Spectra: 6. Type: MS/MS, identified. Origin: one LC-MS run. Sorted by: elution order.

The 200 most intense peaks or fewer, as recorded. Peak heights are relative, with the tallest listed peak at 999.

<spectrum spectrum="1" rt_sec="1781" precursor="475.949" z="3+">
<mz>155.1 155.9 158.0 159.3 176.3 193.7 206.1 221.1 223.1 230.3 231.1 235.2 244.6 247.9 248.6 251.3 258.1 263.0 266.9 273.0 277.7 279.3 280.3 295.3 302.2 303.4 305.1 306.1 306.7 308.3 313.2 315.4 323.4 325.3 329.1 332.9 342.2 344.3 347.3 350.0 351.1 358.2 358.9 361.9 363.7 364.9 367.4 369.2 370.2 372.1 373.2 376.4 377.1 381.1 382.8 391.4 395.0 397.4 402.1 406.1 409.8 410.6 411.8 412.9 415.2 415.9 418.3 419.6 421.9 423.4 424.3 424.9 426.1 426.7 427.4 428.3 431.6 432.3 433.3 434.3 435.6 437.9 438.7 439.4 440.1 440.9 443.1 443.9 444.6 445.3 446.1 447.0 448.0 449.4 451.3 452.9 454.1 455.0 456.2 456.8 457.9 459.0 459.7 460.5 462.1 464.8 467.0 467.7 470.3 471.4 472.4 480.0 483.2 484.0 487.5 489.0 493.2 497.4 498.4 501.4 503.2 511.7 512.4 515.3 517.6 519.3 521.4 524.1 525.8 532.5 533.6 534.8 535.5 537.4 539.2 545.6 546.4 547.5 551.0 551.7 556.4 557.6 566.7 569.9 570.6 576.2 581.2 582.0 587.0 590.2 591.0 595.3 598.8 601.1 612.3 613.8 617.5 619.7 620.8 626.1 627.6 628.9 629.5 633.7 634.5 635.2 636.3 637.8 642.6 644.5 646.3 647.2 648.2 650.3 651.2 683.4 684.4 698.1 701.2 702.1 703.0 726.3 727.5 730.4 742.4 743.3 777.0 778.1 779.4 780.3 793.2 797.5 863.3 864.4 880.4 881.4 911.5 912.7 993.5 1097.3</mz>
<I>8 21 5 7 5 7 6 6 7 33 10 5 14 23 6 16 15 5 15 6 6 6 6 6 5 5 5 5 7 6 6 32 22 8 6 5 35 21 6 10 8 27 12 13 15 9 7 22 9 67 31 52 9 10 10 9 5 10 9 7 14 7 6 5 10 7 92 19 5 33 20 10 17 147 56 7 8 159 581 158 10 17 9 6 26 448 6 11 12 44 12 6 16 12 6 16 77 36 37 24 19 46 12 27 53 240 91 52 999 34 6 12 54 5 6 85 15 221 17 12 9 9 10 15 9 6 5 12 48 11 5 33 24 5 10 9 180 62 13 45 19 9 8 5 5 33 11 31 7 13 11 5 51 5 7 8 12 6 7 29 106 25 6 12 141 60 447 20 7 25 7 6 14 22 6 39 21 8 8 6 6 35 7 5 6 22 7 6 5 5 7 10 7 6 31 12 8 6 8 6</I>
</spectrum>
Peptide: (tmt)-RQ(deam)NNHIGK(tmt)
Match confidence: 0.95
Residues whose order the peaks leave open: R1-N4
What each peak is:
precursor-18^3+: 470.3
y2: 433.3
b5^2+: 440.9
b6^2+ or b2-18: 497.4
y3: 546.4
y2 13C: 434.3
y3 13C: 547.5
y1: 376.4
y4: 683.4
y4^2+: 342.2
b5: 880.4
b4: 743.3
y4 13C: 684.4
b5 13C: 881.4

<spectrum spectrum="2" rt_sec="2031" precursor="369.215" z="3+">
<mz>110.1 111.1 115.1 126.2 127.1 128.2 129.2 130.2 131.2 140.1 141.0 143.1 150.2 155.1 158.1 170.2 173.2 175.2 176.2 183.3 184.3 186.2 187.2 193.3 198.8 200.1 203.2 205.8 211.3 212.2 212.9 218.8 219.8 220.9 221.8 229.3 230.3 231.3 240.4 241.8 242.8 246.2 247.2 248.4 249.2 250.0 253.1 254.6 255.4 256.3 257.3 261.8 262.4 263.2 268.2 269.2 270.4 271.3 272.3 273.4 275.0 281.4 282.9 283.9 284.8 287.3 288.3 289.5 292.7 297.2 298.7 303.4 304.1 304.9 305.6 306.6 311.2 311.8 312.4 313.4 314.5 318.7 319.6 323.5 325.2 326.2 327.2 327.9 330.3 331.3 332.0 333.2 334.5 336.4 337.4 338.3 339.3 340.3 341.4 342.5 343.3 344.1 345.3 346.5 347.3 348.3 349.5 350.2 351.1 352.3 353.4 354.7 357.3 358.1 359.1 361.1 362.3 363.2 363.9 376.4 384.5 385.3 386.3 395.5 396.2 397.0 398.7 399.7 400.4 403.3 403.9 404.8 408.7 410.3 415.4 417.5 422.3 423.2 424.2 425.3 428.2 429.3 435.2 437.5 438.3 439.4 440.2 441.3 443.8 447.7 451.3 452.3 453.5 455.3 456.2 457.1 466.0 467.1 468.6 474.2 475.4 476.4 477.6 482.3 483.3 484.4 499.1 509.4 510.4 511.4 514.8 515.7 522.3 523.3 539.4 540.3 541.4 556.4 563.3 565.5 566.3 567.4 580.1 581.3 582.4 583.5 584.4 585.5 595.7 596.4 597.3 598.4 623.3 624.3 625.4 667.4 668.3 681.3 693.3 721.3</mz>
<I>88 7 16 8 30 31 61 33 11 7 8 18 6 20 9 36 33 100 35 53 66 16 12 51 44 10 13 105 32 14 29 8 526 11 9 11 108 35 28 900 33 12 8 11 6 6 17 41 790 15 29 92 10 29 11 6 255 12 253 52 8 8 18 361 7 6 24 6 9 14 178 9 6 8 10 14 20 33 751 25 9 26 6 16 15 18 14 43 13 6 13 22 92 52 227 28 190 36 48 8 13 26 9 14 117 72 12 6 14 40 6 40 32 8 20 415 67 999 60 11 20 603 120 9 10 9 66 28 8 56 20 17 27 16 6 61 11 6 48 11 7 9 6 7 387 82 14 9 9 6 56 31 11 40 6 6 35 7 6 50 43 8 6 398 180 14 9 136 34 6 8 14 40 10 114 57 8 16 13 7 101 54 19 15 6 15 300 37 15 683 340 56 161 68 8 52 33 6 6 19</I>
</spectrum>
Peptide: (tmt)-HAADPPLR
Match confidence: 0.98
Cleavage: one end was not made by the enzyme
Residues whose order the peaks leave open: H1-A2
What each peak is:
y4^2+: 241.8
b3^2+: 255.4
y3: 385.3
b2^2+: 219.8
b5^2+: 361.1
y4: 482.3
b2: 438.3
a1: 339.3
b3: 509.4
y3 13C: 386.3
y1: 175.2
immonium H: 110.1
b2 13C: 439.4
b3 13C: 510.4
y2: 288.3

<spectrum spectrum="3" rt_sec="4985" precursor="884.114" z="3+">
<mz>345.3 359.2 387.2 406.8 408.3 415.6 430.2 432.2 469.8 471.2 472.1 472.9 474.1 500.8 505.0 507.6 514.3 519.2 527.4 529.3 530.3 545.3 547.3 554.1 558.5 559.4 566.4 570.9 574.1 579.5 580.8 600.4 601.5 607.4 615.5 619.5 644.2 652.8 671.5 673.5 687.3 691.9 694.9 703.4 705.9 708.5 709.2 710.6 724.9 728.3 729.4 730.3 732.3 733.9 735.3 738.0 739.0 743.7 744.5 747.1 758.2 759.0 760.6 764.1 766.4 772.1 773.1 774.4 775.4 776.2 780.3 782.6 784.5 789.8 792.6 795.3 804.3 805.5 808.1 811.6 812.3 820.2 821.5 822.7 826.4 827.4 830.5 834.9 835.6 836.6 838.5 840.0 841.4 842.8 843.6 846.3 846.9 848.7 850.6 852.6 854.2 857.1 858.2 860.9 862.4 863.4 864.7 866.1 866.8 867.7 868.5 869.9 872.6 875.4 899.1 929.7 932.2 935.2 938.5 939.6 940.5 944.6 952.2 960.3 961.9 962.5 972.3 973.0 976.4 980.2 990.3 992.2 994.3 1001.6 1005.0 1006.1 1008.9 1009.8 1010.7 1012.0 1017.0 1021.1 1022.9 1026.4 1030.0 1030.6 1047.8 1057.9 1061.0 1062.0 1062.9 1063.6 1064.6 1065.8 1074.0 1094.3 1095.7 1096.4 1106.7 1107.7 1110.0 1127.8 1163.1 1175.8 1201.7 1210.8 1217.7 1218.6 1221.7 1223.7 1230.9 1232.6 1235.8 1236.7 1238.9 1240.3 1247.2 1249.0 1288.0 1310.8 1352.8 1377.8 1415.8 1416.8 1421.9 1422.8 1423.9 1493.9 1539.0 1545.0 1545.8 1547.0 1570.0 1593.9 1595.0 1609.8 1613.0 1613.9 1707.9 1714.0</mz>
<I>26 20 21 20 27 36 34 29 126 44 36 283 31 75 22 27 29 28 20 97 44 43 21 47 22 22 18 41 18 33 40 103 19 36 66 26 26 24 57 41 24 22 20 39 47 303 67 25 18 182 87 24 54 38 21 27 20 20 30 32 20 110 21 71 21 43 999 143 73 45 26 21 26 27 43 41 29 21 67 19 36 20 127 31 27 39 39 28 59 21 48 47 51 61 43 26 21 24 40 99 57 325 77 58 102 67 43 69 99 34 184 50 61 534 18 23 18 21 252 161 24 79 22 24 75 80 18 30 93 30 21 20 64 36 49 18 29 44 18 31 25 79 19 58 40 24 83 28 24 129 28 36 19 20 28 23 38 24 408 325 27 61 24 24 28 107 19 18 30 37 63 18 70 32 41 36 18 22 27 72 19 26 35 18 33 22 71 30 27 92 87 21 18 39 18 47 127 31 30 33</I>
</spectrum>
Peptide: (tmt)-GRDEAADLTAGEEPAPLGAAPAEGR
Match confidence: 0.99
Cleavage: one end was not made by the enzyme
Residues whose order the peaks leave open: G1-E4, A5-D7, L8-E12, G18-A19, A22-R25
What each peak is:
b13^2+: 773.1
y12: 1106.7
b15^2+: 857.1
y12 13C: 1107.7
b12^2+: 708.5
b7^2+: 472.9
y10: 938.5
y8: 728.3
y10 13C: 939.6
b20^2+: 1062.0
b14^2+: 821.5
y10^2+: 469.8
y6: 600.4
y5: 529.3
b13: 1545.0
y8 13C: 729.4
y9: 841.4
y4: 432.2
b4: 687.3
y6 13C: 601.5

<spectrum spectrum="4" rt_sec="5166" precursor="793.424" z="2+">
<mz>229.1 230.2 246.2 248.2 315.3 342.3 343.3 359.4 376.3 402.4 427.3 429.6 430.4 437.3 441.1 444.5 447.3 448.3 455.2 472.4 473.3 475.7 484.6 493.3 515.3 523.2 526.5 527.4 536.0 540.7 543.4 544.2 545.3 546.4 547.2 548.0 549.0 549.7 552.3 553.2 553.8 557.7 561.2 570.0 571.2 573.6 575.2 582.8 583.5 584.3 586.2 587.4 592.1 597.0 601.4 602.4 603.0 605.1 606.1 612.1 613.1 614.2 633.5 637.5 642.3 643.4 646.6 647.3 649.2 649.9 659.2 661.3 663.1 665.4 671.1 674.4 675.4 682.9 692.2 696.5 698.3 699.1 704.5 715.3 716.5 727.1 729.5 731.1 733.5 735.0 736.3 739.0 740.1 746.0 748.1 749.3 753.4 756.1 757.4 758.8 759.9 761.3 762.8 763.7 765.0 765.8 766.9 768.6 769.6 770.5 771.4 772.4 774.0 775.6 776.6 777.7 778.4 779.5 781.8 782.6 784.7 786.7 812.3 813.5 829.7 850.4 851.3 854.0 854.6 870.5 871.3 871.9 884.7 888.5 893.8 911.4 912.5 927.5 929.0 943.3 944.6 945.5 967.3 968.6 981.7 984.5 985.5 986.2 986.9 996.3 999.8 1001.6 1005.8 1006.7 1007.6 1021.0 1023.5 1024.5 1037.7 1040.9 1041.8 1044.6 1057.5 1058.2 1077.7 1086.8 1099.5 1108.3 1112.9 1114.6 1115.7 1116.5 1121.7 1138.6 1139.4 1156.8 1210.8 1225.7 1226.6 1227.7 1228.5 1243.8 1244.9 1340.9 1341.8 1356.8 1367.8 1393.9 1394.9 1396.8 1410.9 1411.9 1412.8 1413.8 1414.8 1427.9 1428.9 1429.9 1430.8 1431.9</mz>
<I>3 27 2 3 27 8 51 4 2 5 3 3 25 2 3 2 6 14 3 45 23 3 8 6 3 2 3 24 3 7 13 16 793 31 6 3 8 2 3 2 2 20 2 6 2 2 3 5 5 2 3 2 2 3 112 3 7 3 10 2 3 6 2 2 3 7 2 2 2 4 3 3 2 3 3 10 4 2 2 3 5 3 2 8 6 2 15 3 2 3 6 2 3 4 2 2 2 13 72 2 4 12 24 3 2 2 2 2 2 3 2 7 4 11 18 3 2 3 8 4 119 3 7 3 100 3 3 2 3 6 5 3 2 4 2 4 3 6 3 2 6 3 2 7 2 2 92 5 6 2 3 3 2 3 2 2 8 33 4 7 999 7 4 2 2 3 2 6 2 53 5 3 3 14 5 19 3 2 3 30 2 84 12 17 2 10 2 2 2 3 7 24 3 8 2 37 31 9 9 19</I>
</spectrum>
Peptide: (tmt)-ISDPN(deam)NNELLAR
Match confidence: 0.85
Lower-ranked matches: (tmt)-ISDPNNN(deam)ELLAR (prob. 0.10)
Residues whose order the peaks leave open: P4-N5, L10-A11
What each peak is (first sequence):
y9: 1041.8
b3: 545.3
precursor-18^2+: 784.7
y5: 601.4
y7: 829.7
b7: 985.5
y11: 1243.8
b5: 757.4
b8: 1114.6
b1: 343.3
y4: 472.4
y9-17: 1024.5
b3 13C: 546.4
b9: 1227.7
a1: 315.3
b2: 430.4
b3-18: 527.4
b11: 1411.9
y11 13C: 1244.9
b8 13C: 1115.7
b11 13C: 1412.8
y5 13C: 602.4

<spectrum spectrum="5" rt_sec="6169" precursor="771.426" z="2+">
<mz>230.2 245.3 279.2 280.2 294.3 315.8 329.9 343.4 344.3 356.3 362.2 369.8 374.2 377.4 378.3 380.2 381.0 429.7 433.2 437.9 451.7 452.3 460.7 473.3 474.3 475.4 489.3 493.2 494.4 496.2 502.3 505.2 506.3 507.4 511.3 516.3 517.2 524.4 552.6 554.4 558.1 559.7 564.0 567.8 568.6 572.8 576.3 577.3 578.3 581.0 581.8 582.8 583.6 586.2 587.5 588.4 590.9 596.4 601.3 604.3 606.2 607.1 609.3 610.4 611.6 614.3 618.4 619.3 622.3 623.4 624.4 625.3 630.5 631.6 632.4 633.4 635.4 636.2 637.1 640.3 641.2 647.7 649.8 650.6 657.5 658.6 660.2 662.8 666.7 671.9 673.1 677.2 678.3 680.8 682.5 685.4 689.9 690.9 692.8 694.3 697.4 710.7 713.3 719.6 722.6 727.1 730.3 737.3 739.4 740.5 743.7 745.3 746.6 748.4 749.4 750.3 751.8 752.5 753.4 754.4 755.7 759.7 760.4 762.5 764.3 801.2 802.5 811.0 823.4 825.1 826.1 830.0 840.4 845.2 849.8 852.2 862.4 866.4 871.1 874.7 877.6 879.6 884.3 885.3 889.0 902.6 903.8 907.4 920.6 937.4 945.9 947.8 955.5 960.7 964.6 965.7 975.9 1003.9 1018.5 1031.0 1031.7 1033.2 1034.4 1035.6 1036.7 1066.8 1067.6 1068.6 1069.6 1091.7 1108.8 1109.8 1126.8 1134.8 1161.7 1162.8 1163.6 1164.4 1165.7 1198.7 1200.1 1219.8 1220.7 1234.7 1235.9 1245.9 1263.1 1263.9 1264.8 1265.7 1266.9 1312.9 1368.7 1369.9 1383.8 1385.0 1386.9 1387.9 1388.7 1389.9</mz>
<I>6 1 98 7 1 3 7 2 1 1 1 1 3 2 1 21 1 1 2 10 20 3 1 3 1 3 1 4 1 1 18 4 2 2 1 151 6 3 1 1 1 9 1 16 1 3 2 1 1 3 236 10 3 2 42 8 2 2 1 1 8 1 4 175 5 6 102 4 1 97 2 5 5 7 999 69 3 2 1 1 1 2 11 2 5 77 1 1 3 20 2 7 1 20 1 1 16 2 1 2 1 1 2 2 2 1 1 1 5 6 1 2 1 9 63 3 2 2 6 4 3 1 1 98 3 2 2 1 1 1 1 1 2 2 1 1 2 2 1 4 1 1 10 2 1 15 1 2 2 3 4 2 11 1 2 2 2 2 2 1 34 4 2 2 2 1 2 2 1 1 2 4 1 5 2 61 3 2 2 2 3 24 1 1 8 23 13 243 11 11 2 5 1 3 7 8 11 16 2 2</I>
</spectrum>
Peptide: (tmt)-K(tmt)APFEMTPY
Match confidence: 0.99
Cleavage: one end was not made by the enzyme
Residues whose order the peaks leave open: P3-E5
What each peak is:
b7^2+: 632.4
b7: 1263.9
b6^2+: 581.8
b5^2+: 516.3
precursor-18^2+: 762.5
y2: 279.2
b7-18^2+ or y5-17: 623.4
b2: 658.6
b6: 1162.8
b1: 587.5
b5: 1031.7
b7-18: 1245.9
y3: 380.2
b8^2+: 680.8
b7 13C: 1264.8
b1 13C: 588.4
y3 13C: 381.0

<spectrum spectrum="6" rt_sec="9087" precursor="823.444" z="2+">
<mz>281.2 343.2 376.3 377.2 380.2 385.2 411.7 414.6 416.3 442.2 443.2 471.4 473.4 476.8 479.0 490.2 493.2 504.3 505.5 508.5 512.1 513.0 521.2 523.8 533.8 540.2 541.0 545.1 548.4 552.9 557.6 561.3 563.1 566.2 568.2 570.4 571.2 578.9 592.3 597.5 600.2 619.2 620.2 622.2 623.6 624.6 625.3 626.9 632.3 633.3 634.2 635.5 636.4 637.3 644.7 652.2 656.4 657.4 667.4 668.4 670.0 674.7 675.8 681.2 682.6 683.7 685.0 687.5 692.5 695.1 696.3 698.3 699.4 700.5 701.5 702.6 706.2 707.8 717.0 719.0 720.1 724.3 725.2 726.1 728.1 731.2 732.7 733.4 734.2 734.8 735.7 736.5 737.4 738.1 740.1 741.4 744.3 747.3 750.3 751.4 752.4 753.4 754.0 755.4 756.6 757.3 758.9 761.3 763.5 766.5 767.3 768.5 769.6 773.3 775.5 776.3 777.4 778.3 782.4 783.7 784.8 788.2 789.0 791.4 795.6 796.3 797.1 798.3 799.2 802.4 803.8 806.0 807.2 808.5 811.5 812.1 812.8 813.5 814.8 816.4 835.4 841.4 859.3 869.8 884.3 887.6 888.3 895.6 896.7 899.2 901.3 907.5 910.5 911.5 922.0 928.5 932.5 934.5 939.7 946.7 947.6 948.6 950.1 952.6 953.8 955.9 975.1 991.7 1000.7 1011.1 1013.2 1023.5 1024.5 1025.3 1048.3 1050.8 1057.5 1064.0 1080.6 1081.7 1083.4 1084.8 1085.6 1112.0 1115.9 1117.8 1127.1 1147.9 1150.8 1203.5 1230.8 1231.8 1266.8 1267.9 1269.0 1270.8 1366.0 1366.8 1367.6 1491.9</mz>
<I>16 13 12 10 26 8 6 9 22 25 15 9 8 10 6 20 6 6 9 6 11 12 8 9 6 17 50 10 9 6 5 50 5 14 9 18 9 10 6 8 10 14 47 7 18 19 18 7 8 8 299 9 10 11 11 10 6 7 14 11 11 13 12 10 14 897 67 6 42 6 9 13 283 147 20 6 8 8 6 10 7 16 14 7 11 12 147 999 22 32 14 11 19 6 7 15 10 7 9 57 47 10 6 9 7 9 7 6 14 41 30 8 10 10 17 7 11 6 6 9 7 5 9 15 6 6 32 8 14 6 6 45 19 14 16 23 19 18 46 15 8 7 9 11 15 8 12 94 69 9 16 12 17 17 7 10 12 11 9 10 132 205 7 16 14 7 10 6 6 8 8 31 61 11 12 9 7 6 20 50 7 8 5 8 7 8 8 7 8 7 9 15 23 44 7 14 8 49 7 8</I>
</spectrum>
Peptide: (tmt)-ADSPVPVGAGWVVY
Match confidence: 0.90
Cleavage: one end was not made by the enzyme
Residues whose order the peaks leave open: A1-D2, S3-V5, P6-V7, G8-A9, V12-Y14
What each peak is:
b5: 699.4
b5 13C: 700.5
y9: 947.6
b7: 895.6
b7 13C: 896.7
y7: 751.4
b9: 1023.5
y3: 380.2
b11: 1266.8
b2: 416.3
b10: 1080.6

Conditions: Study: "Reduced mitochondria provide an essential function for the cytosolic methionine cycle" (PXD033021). The sample analysed here came from Paratrimastix pyriformis. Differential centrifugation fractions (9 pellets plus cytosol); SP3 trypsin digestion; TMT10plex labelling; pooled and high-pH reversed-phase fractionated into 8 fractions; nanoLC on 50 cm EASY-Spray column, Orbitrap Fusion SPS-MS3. The sample: material: cells; tmt channels: differential centrifugation subcellular fractions (LOPIT). For digestion, trypsin was used. Instrument: Orbitrap Fusion, CID. Fragment masses are of low resolution, good to about 0.5 m/z.